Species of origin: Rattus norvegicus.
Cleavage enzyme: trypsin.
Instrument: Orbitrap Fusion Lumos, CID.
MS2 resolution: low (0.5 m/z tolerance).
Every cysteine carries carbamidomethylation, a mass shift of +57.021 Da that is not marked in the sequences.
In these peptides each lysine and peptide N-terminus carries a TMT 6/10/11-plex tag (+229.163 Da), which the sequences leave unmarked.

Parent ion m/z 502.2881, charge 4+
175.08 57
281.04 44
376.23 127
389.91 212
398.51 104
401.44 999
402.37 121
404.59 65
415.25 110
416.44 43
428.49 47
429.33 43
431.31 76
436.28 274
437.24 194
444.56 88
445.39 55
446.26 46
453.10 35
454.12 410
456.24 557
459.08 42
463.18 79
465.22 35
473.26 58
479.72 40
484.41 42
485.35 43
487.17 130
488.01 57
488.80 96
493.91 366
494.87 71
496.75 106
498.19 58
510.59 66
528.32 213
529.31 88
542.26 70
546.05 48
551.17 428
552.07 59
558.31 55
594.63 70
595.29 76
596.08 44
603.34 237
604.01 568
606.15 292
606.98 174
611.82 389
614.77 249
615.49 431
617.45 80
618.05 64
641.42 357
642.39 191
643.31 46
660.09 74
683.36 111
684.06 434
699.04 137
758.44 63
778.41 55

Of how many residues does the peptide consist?
Peptide length = 15 residues.

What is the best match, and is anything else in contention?
- GQLLHQLADLIERDR [0.99]

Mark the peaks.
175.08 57 y1
281.04 44 n/a
376.23 127 n/a
389.91 212 b5^2
398.51 104 n/a
401.44 999 y6^2
402.37 121 n/a
404.59 65 n/a
415.25 110 b2
416.44 43 b2 iso1
428.49 47 n/a
429.33 43 n/a
431.31 76 n/a
436.28 274 n/a
437.24 194 n/a
444.56 88 n/a
445.39 55 n/a
446.26 46 n/a
453.10 35 n/a
454.12 410 b6^2
456.24 557 y11^3
459.08 42 n/a
463.18 79 n/a
465.22 35 n/a
473.26 58 n/a
479.72 40 n/a
484.41 42 n/a
485.35 43 n/a
487.17 130 n/a
488.01 57 n/a
488.80 96 n/a
493.91 366 y12^3
494.87 71 n/a
496.75 106 n/a
498.19 58 n/a
510.59 66 n/a
528.32 213 b3
529.31 88 b3 iso1
542.26 70 n/a
546.05 48 b8^2
551.17 428 y9^2
552.07 59 n/a
558.31 55 y4-17
594.63 70 n/a
595.29 76 n/a
596.08 44 n/a
603.34 237 b9^2
604.01 568 n/a
606.15 292 n/a
606.98 174 n/a
611.82 389 n/a
614.77 249 y10^2
615.49 431 n/a
617.45 80 n/a
618.05 64 n/a
641.42 357 b4
642.39 191 b4 iso1
643.31 46 n/a
660.09 74 b10^2
683.36 111 y11^2
684.06 434 n/a
699.04 137 n/a
758.44 63 n/a
778.41 55 b5

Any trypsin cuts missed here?
Missed sites: 1, after R13.